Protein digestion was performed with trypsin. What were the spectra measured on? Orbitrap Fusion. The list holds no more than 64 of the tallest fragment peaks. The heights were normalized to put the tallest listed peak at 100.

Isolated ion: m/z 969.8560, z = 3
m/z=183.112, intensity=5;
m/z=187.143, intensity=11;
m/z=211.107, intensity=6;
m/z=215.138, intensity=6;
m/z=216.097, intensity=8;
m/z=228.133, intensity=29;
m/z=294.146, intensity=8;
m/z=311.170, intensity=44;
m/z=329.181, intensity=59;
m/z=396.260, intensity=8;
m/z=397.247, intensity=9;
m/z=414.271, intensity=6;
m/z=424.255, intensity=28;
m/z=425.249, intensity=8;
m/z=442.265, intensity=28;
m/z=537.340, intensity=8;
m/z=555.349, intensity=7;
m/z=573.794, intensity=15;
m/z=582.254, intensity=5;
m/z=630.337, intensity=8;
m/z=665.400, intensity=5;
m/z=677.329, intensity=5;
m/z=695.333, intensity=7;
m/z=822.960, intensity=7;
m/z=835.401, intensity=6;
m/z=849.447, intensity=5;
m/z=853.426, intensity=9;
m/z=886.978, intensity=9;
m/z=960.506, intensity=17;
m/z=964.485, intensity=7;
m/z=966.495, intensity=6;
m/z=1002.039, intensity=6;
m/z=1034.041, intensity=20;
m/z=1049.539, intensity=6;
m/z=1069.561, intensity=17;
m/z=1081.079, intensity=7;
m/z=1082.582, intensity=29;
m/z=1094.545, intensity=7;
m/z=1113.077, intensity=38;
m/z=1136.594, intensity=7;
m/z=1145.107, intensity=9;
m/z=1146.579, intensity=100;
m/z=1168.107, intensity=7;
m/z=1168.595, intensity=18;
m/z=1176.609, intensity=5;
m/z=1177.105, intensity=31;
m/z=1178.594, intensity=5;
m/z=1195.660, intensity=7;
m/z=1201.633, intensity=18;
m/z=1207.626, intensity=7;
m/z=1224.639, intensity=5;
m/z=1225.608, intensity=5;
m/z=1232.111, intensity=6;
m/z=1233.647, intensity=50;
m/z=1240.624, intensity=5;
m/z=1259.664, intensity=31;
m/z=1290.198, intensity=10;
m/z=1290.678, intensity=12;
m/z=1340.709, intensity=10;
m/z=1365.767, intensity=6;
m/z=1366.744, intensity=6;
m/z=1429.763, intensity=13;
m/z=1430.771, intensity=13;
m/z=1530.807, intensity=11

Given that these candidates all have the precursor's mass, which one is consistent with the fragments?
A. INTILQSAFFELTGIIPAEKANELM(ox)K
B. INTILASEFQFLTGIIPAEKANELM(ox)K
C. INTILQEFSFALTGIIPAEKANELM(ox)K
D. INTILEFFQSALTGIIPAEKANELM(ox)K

The peptide is INTILQSAFFELTGIIPAEKANELM(ox)K (A).

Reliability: secure, 99%
Peak annotations: 187.14 -> internal-TI-CO | 211.11 -> b2-NH3 | 215.14 -> internal-TI | 216.10 -> internal-NT | 228.13 -> b2 | 294.15 -> y2 | 311.17 -> b3-H2O | 329.18 -> b3 | 414.27 -> a4 | 424.26 -> b4-H2O | 442.27 -> b4 | 537.34 -> b5-H2O | 555.35 -> b5 | 573.79 -> y10²⁺ | 630.34 -> y11²⁺ | 665.40 -> b6-H2O | 849.45 -> y7 | 886.98 -> y16²⁺ | 960.51 -> y17²⁺ | 1002.04 -> y18-CH4SO²⁺ | 1034.04 -> y18²⁺ | 1049.54 -> y9 | 1069.56 -> y19²⁺ | 1081.08 -> y20-CH4SO²⁺ | 1082.58 -> y10-CH4SO | 1113.08 -> y20²⁺ | 1145.11 -> y21-CH4SO²⁺ | 1146.58 -> y10 | 1168.11 -> y21-H2O²⁺ | 1168.60 -> y21-NH3²⁺ | 1177.11 -> y21²⁺ | 1195.66 -> y11-CH4SO | 1224.64 -> y22-H2O²⁺ | 1233.65 -> y22²⁺ | 1259.66 -> y11 | 1290.20 -> y23²⁺ | 1340.71 -> y24²⁺ | 1365.77 -> y13-CH4SO | 1429.76 -> y13 | 1430.77 -> y13+i | 1530.81 -> y14